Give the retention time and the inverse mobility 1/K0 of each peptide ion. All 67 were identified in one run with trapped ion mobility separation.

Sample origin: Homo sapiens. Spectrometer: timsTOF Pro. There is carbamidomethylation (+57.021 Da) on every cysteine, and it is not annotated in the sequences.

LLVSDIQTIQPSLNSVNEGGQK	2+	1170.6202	72.2	1.280
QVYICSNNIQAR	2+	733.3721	37.7	0.997
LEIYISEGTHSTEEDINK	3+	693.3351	50.0	0.882
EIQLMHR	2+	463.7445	27.1	0.811
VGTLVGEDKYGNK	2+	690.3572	27.0	1.005
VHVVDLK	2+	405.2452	24.5	0.799
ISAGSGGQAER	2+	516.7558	9.7	0.812
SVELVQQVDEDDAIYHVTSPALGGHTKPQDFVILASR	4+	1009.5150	80.7	1.161
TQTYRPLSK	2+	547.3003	16.5	0.870
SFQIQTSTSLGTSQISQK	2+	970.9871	54.3	1.171
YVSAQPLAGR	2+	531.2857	30.5	0.843
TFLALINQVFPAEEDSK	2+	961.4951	98.2	1.161
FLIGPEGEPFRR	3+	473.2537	56.3	0.805
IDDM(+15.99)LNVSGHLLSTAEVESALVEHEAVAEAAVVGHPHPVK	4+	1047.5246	93.4	1.256
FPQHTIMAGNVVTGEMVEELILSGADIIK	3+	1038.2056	107.7	1.107
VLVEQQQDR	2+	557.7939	21.2	0.870
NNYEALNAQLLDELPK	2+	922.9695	79.6	1.155
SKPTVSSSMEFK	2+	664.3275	29.4	0.972
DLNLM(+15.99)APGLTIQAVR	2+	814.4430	76.4	1.099
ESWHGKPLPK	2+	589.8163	19.1	0.892
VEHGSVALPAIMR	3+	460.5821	50.2	0.792
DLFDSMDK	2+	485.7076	53.9	0.834
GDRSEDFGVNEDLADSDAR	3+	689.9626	45.3	0.876
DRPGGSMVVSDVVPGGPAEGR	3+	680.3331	51.8	0.881
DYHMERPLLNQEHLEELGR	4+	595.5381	52.0	0.924
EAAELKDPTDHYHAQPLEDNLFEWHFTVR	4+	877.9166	73.9	1.063
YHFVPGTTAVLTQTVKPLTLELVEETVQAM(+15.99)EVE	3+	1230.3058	103.1	1.235
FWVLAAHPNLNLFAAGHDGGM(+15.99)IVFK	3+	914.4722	88.7	1.182
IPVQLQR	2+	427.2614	36.2	0.792
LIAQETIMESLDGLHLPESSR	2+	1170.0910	86.7	1.315
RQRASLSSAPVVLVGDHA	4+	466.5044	62.5	0.845
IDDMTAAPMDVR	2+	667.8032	48.3	0.959
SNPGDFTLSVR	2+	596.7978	50.0	0.909
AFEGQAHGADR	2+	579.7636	9.6	0.885
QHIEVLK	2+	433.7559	20.4	0.840
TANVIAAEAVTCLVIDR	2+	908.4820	82.3	1.209
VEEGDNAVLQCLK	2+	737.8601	49.8	1.006
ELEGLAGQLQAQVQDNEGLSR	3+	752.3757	72.5	0.933
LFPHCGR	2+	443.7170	19.1	0.822
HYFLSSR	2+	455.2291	24.0	0.825
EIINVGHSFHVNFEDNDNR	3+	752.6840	57.5	0.946
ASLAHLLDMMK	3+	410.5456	70.7	0.783
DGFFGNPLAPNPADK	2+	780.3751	70.6	1.064
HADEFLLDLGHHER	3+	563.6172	44.2	0.887
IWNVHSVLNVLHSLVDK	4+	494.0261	95.6	0.845
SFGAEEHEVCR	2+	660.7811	24.4	0.951
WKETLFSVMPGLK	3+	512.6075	73.6	0.783
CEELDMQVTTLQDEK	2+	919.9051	56.2	1.118
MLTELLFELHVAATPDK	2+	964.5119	90.2	1.241
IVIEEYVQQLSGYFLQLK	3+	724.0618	109.3	0.980
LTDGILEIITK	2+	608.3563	79.6	0.914
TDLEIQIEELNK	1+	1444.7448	65.0	0.785
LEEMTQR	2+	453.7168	18.8	0.803
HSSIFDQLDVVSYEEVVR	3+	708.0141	83.0	0.956
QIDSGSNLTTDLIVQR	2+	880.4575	60.9	1.104
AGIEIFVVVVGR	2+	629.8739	87.4	0.928
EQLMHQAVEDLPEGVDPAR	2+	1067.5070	58.4	1.202
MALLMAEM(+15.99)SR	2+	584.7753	49.8	0.910
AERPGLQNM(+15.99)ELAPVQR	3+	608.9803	36.6	0.855
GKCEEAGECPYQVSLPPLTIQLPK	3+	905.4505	82.5	0.981
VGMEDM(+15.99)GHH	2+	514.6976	7.1	0.825
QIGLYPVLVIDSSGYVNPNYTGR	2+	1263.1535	93.6	1.324
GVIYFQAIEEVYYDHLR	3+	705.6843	91.8	0.946
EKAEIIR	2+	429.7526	13.8	0.796
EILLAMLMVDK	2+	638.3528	94.6	0.945
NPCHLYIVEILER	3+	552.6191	73.2	0.799
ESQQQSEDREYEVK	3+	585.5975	19.1	0.851